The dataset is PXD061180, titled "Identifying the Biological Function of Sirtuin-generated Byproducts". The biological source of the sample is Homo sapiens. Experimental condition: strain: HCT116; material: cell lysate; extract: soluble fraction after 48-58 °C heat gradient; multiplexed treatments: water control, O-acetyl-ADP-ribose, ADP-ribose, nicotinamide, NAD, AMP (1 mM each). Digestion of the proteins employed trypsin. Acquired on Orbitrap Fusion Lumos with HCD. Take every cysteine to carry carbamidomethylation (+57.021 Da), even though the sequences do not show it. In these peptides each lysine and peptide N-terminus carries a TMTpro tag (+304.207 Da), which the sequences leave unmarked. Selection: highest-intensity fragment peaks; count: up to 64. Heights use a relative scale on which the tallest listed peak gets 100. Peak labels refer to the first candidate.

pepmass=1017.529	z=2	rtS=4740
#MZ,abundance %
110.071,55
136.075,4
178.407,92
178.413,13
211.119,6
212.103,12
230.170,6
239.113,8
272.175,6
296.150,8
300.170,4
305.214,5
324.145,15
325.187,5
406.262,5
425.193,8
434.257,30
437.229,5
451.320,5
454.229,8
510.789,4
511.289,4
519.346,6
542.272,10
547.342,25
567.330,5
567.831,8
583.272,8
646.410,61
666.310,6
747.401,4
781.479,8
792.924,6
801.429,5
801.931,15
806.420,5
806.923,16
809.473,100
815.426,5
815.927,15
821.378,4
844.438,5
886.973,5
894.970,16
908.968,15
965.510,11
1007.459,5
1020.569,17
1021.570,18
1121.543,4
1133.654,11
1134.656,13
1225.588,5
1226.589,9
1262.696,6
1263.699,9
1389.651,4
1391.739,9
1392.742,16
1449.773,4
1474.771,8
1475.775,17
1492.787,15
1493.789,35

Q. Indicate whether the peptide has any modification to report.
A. Negative.

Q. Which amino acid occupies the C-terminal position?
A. That is serine (S).

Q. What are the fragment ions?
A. y4 at 542.272, y10 at 1225.588, b1 at 434.257, b2 at 547.342, b3 at 646.410, b4 at 809.473, b6 at 1020.569, b7 at 1133.654, b8 at 1262.696, b9 at 1391.739, b10 at 1492.787, b11(2+) at 815.426, b10-18 at 1474.771, b11-18(2+) at 806.420, a1 at 406.262, a2 at 519.346, a4 at 781.479, internal TH-28 at 211.119, internal PN at 212.103, internal TH at 239.113, internal WL-28 at 272.175, internal HW-28 at 296.150, internal WL at 300.170, internal HW at 324.145, internal PNI at 325.187, internal THW at 425.193, internal HWL at 437.229, internal PNIE at 454.229, internal PNIEE at 583.272, imm. H at 110.071, imm. Y at 136.075, intact tag at 305.214, b6 13C at 1021.570, b7 13C at 1134.656, b8 13C at 1263.699

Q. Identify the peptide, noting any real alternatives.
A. EIVYPNIEETHWLS [99%]

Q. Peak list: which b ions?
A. b1, b2, b3, b4, b6, b7, b8, b9, b10 and b11.